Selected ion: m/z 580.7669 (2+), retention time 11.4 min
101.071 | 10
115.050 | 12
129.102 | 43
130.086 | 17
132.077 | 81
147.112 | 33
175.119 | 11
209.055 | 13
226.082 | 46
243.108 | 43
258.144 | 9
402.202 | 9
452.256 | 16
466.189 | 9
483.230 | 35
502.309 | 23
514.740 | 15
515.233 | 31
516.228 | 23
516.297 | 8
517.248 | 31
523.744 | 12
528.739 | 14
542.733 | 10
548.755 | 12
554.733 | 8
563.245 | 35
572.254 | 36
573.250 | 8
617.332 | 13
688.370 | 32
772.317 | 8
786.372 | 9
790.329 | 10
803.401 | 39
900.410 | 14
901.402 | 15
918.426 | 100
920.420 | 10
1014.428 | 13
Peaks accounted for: 918.43 is y8+, 226.08 is b2-NH3+, 129.10 is y1-H2O+, 243.11 is b2+, 803.40 is y7+, 572.25 is precursor-NH3++, 147.11 is y1+, 688.37 is y6+, 515.23 is y9-NH3++, 502.31 is y4+, 130.09 is y1-NH3+, 901.40 is y8-NH3+, 514.74 is y9-H2O++, 900.41 is y8-H2O+, 617.33 is y5+, 1014.43 is b9+, 523.74 is y9++, 101.07 is imm(Q), 786.37 is y7-NH3+, 258.14 is y2-NH3+, 402.20 is y7++
Proposed peptide: NQDDADRAQK (99%)
Modifications: none
Chemical formula: C44H73N17O20
Monoisotopic mass: 1159.5218 Da
Error: -2.2 ppm
Intensity explained: 61%
Bonds covered: 7 of 9
Protein's organism: Homo sapiens
Measured neutral mass: 1159.519 Da

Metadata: Taxon: Homo sapiens. Sample conditions: material: cell line; strain: TYKNUCP. The enzyme used for digestion was trypsin. Fragmentation: HCD.